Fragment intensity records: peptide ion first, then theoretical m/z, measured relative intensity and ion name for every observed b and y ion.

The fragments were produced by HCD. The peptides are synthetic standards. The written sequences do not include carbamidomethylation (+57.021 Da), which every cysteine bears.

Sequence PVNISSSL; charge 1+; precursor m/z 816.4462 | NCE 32
197.128	16	b2
219.134	3	y2
306.166	1	y3
311.171	100	b3
393.198	3	y4
424.255	23	b4
511.287	13	b5
598.320	3	b6
620.325	2	y6
685.352	3	b7

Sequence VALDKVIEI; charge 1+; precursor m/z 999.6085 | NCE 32
171.113	13	b2
284.197	8	b3
399.224	30	b4
527.319	38	b5
601.392	6	y5
626.387	100	b6
716.419	4	y6
739.471	38	b7
829.503	3	y7
868.514	19	b8

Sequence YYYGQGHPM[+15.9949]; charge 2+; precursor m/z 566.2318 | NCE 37
166.053	14	y1
263.106	100	y2
327.134	29	b2
400.165	12	y3
403.169	1	y7^2
457.186	17	y4
585.245	6	y5
642.266	58	y6
805.330	52	y7
968.393	8	y8

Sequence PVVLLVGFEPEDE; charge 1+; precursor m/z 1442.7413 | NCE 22
296.197	3	b3
409.281	5	b4
489.183	6	y4
522.365	18	b5
618.225	1	y5
621.433	34	b6
678.455	13	b7
822.315	8	y7
825.523	21	b8
921.384	11	y8
954.566	100	b9
1034.468	7	y9
1147.552	4	y10
1180.661	3	b11
1295.688	6	b12

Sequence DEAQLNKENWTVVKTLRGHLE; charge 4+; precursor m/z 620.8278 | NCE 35
148.060	27	y1
245.077	100	b2
261.145	15	y2
316.114	19	b3
398.203	2	y3
413.233	3	y7^2
418.251	2	y11^3
444.173	6	b4
455.225	3	y4
477.280	15	y8^2
526.814	18	y9^2
557.257	3	b5
561.306	2	y14^3
576.348	14	y10^2
604.004	6	y15^3
611.326	4	y5
614.783	1	b10^2
626.872	23	y11^2
642.018	10	y16^3
679.713	12	y17^3
719.912	7	y12^2
722.399	5	y18^3
724.410	6	y6
746.078	15	y19^3
776.933	6	y13^2
778.417	2	b20^3
825.458	20	y7
841.455	9	y14^2
905.502	5	y15^2
928.437	2	b8
953.553	15	y8
962.524	5	y16^2
1019.066	3	y17^2
1042.480	4	b9
1052.621	7	y9
1151.690	3	y10
1252.737	1	y11

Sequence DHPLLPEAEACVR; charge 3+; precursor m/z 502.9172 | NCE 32
175.119	18	y1
217.613	2	y3^2
253.093	42	b2
274.187	11	y2
337.187	5	b6^2
350.146	9	b3
401.708	2	b7^2
434.218	24	y3
437.227	1	b8^2
463.230	47	b4
466.219	19	y8^2
505.255	68	y4
576.314	100	b5
617.282	2	b11^2
634.298	47	y5
673.367	2	b6
705.335	64	y6
802.409	19	b7
834.377	22	y7
873.446	7	b8
931.430	9	y8